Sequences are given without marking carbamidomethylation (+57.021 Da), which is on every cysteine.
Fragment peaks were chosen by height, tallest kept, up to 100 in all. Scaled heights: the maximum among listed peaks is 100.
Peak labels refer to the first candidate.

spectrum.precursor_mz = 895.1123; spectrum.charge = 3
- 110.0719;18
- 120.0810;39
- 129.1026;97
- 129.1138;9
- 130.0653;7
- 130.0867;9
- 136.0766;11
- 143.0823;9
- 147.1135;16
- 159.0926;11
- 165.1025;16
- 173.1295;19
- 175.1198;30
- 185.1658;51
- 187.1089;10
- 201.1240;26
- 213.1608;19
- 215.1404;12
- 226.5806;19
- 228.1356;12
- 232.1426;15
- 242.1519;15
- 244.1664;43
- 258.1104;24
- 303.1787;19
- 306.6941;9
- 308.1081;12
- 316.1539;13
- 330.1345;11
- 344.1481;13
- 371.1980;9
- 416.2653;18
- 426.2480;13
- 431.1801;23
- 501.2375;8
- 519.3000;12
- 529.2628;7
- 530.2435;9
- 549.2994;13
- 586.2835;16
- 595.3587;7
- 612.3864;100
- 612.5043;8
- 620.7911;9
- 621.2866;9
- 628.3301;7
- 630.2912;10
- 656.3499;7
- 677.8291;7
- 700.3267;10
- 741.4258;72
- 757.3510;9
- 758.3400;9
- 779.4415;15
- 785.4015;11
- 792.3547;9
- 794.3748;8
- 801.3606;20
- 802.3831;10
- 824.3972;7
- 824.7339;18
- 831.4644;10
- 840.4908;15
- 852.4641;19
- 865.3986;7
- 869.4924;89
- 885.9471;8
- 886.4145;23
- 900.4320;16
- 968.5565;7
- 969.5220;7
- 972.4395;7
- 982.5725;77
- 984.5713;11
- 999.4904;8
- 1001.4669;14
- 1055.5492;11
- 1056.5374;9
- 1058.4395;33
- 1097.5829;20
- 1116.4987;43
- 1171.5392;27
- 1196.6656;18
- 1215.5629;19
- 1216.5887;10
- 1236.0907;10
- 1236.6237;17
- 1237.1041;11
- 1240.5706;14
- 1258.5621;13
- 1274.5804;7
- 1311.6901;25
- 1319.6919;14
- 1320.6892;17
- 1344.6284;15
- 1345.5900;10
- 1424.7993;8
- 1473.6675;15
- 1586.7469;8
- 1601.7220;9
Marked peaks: 129.1026 = y1-H2O+, 741.4258 = b7+, 185.1658 = a2+, 1116.4987 = y9+, 244.1664 = y2+, 120.0810 = immonium F, 431.1801 = int. VDTD, 1097.5829 = b10+, 1215.5629 = y10+, 213.1608 = b2+, 110.0719 = immonium H, 824.7339 = y21+++ isotope, 147.1135 = y1+, 900.4320 = y7+, 1344.6284 = y11+, 1473.6675 = y12+, 840.4908 = b8+, 1001.4669 = y8+, 549.2994 = b10++, 344.1481 = int. EDV, 316.1539 = int. VDT, 519.3000 = y4+, 785.4015 = y6+, 1236.0907 = y21++, 130.0867 = y1-NH3+, 371.1980 = int. QEI, 501.2375 = y8++, 1586.7469 = y13+, 656.3499 = y5+, 968.5565 = b9+, 824.3972 = y21+++
Putative IDs:
- VLKGEDVVQEIEEVDTDEHFQPK 0.99
Modifications: none | Formula: C117H183N29O43 | Calculated monoisotopic mass: 2682.3025 Da | Error: +4.7 ppm | Share of listed intensity explained: 38% | Bonds covered: 16 of 22 | Neutral mass: 2682.315 Da
Likely interfering peptide: AAEKGENGEGDISLDDVIQEPVLQR/3 at m/z 894.78, with 143.0823 = b2+, 175.1198 = y1+, 303.1787 = y2+, 416.2653 = y3+, 586.2835 = b6+, 612.3864 = y5+, 700.3267 = b7+, 757.3510 = b8+, 869.4924 = y7+, 982.5725 = y8+, 1058.4395 = b11+, 1196.6656 = y10+, 1258.5621 = b13+

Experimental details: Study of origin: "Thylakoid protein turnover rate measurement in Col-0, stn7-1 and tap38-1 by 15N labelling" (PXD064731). Material from Arabidopsis thaliana was analysed. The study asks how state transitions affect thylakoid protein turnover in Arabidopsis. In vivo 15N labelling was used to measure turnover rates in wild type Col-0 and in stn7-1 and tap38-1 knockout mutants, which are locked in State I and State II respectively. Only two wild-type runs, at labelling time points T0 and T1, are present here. Recorded for this sample: strain: Col-0; genotype: wild type; treatment: 15N metabolic labelling. Proteins were proteolysed with trypsin. Instrument: Orbitrap Exploris 240, HCD.